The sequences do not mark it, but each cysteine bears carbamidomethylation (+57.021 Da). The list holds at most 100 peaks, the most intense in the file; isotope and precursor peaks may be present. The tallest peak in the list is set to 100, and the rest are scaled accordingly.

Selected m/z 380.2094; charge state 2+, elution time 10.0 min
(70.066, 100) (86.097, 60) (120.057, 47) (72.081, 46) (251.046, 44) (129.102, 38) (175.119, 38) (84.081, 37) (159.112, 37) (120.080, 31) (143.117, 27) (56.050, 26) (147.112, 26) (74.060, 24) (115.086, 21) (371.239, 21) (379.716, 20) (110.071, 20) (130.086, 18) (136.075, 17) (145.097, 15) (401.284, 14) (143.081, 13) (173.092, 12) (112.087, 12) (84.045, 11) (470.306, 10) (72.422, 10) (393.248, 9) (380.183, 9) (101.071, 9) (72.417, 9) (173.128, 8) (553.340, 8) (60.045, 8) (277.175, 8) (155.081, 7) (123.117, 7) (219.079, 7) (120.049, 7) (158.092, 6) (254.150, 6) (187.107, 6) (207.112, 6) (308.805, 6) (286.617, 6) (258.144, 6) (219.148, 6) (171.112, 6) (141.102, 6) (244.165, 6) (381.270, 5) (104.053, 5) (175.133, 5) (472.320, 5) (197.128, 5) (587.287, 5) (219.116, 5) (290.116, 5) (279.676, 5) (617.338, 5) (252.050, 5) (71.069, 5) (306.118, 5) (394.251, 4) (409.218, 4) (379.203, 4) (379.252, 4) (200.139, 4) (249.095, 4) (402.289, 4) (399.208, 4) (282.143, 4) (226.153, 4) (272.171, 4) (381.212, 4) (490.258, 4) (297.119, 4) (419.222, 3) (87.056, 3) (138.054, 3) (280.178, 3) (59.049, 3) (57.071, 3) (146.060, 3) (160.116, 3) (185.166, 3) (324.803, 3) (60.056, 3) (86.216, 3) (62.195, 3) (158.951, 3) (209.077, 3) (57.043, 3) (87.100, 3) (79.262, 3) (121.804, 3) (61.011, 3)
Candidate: AAM[Oxidation]VPVR (85%); or something unlisted (15%)
Precursor mass error: -8.7 ppm
Intensity explained: 26%
Bond coverage: 4 of 6
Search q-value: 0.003
Protein match: mannose-1-phosphate guanylyltransferase (cpsB, A0A0K2GG84)
Position in protein: 313-319
Protein's organism: Nitrospira moscoviensis
Precursor neutral mass: 758.404 Da
Residues whose order the peaks leave open: P5-V6
Identified fragments:
70.066	P immonium
71.069	P immonium iso1
72.081	V immonium
104.053	M immonium
112.087	R-NH3 immonium
115.086	a2
143.081	b2
158.092	y1-NH3
175.119	y1
290.116	b3
371.239	y3
470.306	y4
553.340	y5-CH4SO
617.338	y5

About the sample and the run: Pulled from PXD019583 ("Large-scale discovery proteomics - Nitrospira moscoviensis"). Species: Nitrospira moscoviensis. Recorded for this sample: run type: fraction series; strain: M-1; genome: NZ_CP011801.1; material: cells; medium: NOB mineral salts medium with nitrite; setting: membrane bioreactor, steady state; extract: soluble protein fraction, high pH reversed-phase fractionated; fraction: high pH fraction 3. Protein cleavage by trypsin. Instrument of acquisition: Q Exactive.